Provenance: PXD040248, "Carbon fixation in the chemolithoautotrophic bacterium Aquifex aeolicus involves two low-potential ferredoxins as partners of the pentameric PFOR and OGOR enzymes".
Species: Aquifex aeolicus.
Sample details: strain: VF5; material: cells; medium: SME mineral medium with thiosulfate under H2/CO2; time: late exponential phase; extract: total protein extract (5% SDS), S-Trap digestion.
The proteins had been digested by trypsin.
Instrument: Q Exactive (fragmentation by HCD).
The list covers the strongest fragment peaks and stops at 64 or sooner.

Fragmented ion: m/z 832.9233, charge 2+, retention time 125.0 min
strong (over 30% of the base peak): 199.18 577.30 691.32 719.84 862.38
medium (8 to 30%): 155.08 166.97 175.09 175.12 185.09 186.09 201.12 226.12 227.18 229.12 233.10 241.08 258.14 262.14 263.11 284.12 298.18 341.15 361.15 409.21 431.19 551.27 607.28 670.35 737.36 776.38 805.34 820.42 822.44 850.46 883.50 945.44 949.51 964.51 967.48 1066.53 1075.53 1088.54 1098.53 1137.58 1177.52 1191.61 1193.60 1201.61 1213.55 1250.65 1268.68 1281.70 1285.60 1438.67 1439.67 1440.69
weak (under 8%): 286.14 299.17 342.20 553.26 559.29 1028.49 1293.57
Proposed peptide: LIGPADMFKDPAFDK, confident
Backbone bonds with an ion: 10 of 14 | Observed mass: 1663.832 Da | Order not fixed by the main ion series: P4-A5, K9-D10, P11-A12, D14-K15
Assignments: 155.08 = GP internal | 199.18 = a2 | 226.12 = GPA internal | 227.18 = b2 | 262.14 = y2 | 284.12 = PAD internal | 341.15 = GPAD internal | 409.21 = y3 | 431.19 = DPAF internal | 559.29 = y5-H2O | 577.30 = y5 | 607.28 = y10++ | 691.32 = y12++ | 719.84 = y13++ | 776.38 = y14++ | 820.42 = y7 | 967.48 = y8 | 1088.54 = b10 | 1098.53 = y9 | 1213.55 = y10 | 1438.67 = y13 | 1439.67 = y13 M+1